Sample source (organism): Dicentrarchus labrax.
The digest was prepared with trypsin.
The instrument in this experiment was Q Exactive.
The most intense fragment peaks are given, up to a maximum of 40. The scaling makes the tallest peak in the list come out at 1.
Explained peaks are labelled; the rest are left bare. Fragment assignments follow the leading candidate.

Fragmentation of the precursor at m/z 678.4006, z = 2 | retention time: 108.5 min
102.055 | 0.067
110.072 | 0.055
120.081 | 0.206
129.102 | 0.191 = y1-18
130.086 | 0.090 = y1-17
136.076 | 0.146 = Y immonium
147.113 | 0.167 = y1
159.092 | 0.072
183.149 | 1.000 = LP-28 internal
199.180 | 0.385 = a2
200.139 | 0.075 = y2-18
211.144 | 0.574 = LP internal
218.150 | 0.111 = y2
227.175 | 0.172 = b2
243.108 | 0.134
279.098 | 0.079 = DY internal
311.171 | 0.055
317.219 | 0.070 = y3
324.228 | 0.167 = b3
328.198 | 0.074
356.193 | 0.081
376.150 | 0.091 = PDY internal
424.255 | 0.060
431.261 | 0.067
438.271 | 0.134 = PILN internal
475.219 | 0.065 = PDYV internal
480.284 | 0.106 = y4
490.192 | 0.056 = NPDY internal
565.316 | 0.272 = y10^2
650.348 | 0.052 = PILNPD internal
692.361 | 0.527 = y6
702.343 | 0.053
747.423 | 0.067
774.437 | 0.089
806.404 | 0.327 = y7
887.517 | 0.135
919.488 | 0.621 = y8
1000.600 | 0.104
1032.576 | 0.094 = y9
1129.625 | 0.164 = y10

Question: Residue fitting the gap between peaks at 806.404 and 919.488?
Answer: Gap of 113.084 observed, consistent with residue mass 113.084 for leucine or isoleucine (L/I).

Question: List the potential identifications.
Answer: LLPILNPDYVAK, 0.99